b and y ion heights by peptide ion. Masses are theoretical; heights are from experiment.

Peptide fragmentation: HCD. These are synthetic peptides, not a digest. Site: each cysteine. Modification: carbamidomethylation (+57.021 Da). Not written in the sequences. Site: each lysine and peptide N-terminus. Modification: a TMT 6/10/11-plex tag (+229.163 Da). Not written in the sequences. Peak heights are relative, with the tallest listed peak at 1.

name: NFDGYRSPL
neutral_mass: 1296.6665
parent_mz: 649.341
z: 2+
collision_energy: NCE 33
m/z (Th), Rel. Int., annotation
229.155, 0.530, y2
316.187, 0.100, y3
344.213, 0.240, b1
472.288, 0.050, y4
491.282, 0.110, b2
491.751, 0.780, b6++
535.267, 0.420, b7++
583.793, 0.090, b8++
606.308, 1.000, b3
663.330, 0.200, b4
692.373, 0.950, y6
807.400, 0.090, y7
826.393, 0.120, b5
954.468, 0.150, y8
1069.526, 0.070, b7

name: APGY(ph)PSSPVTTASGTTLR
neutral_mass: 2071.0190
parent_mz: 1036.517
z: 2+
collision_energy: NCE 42
m/z (Th), Rel. Int., annotation
175.119, 0.270, y1
288.203, 0.070, y2
301.207, 1.000, b1
389.251, 0.060, y3
398.260, 0.050, b2
455.282, 0.220, b3
490.298, 0.040, y4
547.320, 0.100, y5
634.352, 0.110, y6
698.311, 0.190, b4
705.389, 0.100, y7
806.437, 0.110, y8
907.484, 0.150, y9
969.428, 0.030, b7
1006.553, 0.030, y10
1103.605, 0.310, y11
1165.549, 0.020, b9
1190.638, 0.100, y12
1277.670, 0.050, y13
1374.722, 0.290, y14
1771.826, 0.040, y17

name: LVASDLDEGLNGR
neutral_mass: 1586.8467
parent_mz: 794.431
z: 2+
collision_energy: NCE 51
m/z (Th), Rel. Int., annotation
175.119, 0.460, y1
232.140, 0.140, y2
343.254, 1.000, b1
346.183, 0.070, y3
442.323, 0.440, b2
459.267, 0.040, y4
513.360, 0.190, b3
516.289, 0.220, y5
600.392, 0.100, b4
645.331, 0.220, y6
715.419, 0.440, b5
828.503, 0.030, b6
873.442, 0.040, y8
943.530, 0.090, b7

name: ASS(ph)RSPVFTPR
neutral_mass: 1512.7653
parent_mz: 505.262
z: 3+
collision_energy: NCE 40
m/z (Th), Rel. Int., annotation
175.119, 1.000, y1
272.172, 0.390, y2
301.207, 0.240, b1
358.708, 0.200, y6++
373.219, 0.170, y3
388.239, 0.110, b2
480.275, 0.070, y8++
520.288, 0.740, y4
619.356, 0.280, y5
716.409, 0.590, y6
803.441, 0.270, y7

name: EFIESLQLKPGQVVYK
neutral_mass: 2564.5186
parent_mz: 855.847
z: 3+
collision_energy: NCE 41
m/z (Th), Rel. Int., annotation
359.213, 0.500, b1
376.276, 1.000, y1
506.281, 0.450, b2
539.339, 0.430, y2
619.365, 0.280, b3
638.407, 0.230, y3
688.937, 0.070, y8++
737.476, 0.100, y4
748.408, 0.340, b4
773.966, 0.170, b9++
835.440, 0.390, b5
915.032, 0.050, b12++
922.556, 0.080, y6
948.524, 0.200, b6
1019.609, 0.530, y7
1076.583, 0.310, b7
1189.667, 0.150, b8

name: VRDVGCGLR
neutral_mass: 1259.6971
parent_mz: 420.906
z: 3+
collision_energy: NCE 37
m/z (Th), Rel. Int., annotation
175.119, 1.000, y1
243.174, 0.160, b2++
253.131, 0.060, y4++
288.203, 0.060, y2
300.687, 0.470, b3++
329.239, 0.130, b1
345.224, 0.340, y3
350.221, 0.040, b4++
378.732, 0.100, b5++
458.747, 0.260, b6++
466.740, 0.040, y8++
487.258, 0.530, b7++
505.255, 0.280, y4
543.800, 0.150, b8++
562.277, 0.790, y5
600.367, 0.020, b3
661.345, 0.310, y6
756.457, 0.020, b5
776.372, 0.170, y7
973.509, 0.090, b7

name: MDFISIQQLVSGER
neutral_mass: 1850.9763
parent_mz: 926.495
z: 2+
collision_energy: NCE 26
m/z (Th), Rel. Int., annotation
175.119, 0.250, y1
361.211, 0.250, b1
476.238, 1.000, b2
736.390, 0.500, b4
1116.601, 0.500, y10
1376.753, 0.500, y12

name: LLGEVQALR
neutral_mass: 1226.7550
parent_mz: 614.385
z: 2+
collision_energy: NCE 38
m/z (Th), Rel. Int., annotation
175.119, 1.000, y1
288.203, 0.080, y2
343.254, 0.790, b1
359.240, 0.080, y3
456.338, 0.310, b2
487.299, 0.080, y4
513.360, 0.140, b3
586.367, 0.410, y5
642.402, 0.950, b4
715.410, 0.050, y6
741.471, 0.460, b5
772.431, 0.460, y7
869.529, 0.400, b6
885.515, 0.700, y8
940.567, 0.370, b7
1053.651, 0.150, b8

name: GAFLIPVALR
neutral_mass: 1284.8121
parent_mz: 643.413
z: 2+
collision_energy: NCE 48
m/z (Th), Rel. Int., annotation
175.119, 0.570, y1
287.192, 0.200, b1
288.203, 0.070, y2
358.229, 0.390, b2
359.240, 0.100, y3
458.309, 0.010, y4
505.297, 1.000, b3
555.361, 0.200, y5
618.381, 0.910, b4
668.445, 0.050, y6
731.465, 0.340, b5
781.529, 0.030, y7
828.518, 0.010, b6
928.598, 0.030, y8
999.635, 0.020, y9